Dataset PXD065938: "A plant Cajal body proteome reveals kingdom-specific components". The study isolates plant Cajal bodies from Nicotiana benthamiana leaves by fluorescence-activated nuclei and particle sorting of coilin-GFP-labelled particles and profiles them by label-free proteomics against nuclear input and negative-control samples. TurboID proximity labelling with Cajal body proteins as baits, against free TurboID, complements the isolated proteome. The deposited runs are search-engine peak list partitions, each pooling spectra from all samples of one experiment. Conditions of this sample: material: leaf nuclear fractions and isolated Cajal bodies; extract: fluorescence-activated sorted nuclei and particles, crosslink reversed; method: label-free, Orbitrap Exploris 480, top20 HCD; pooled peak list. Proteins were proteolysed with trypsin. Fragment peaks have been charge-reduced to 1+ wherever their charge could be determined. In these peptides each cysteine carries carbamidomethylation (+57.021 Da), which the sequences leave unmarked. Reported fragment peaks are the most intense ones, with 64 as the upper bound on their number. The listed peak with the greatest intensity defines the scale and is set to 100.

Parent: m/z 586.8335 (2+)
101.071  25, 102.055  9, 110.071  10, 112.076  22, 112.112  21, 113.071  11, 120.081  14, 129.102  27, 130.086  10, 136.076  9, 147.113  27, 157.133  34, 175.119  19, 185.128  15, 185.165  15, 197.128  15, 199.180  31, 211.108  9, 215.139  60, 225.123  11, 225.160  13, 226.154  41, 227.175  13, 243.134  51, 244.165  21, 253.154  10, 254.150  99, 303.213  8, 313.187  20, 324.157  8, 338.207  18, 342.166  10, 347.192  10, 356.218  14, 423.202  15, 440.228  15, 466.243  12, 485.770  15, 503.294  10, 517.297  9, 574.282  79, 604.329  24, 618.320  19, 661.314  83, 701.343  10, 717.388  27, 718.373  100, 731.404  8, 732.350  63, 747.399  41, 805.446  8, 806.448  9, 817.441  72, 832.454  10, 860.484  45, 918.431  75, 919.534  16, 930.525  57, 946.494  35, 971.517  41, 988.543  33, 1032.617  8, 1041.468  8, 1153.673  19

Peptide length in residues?
Residues: 11.

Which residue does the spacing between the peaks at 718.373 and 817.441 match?
Spacing 99.068 -> valine (V), residue mass 99.068.

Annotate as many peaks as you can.
y1 +K (147.113) | y3 +AE (347.192) | y5 +GL (517.297) | y6 +S (604.329) | y7 +N (718.373) | y8 +V (817.441) | y9 +L (930.525) | b2 +EL (243.134) | b3 +L (356.218) | y1-H2O (129.102) | y1-NH3 (130.086) | y7-NH3 (701.343) | b2-H2O (225.123) | b3-H2O (338.207) | a1 (102.055) | a2 (215.139)

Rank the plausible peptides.
  ELLVNSGLAEK - 0.90

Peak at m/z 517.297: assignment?
Peak m/z 517.297 -> y5: the last 5 residues (GLAEK), charge 1+.

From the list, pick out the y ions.
y1, y3, y5, y6, y7, y8 and y9.

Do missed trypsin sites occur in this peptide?
No missed cleavages.

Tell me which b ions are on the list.
b2 and b3.